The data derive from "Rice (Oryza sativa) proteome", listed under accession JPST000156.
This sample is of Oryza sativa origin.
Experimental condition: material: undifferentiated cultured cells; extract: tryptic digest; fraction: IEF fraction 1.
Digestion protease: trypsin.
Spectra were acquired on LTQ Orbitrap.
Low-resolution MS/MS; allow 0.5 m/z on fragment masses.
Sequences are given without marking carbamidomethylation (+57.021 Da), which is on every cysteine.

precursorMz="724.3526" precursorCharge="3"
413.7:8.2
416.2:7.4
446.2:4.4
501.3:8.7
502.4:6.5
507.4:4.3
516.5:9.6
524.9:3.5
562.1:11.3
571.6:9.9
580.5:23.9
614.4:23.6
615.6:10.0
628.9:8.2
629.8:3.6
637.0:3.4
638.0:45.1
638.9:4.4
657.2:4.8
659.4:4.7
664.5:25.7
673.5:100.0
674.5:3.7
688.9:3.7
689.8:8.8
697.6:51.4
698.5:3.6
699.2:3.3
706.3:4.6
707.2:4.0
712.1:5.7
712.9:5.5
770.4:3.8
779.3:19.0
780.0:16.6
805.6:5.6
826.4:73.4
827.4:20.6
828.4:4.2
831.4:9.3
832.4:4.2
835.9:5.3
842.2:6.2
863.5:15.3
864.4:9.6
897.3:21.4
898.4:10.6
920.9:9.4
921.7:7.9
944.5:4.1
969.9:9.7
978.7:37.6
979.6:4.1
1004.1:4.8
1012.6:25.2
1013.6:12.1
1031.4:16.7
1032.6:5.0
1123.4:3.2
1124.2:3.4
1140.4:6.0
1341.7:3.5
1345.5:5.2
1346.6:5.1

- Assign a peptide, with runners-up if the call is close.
  - SKDDGRGDTVQDAPDIGPTVK - firm

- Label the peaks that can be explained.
  501.3 y5
614.4 y6
826.4 y8
413.7 y8++
897.3 y9
1012.6 y10
1140.4 y11
863.5 y17++
920.9 y18++
978.7 y19++
446.2 b4
659.4 b6
831.4 b8
416.2 b8++
1031.4 b10
516.5 b10++
580.5 b11++
638.0 b12++
1345.5 b13
673.5 b13++
779.3 b15++
835.9 b16++
628.9 b12-H2O++
664.5 b13-H2O++
969.9 y19-NH3++ or y19-H2O++
615.6 y6 isotope
827.4 y8 isotope
832.4 b8 isotope
898.4 y9 isotope
1013.6 y10 isotope
1032.6 b10 isotope
1346.6 b13 isotope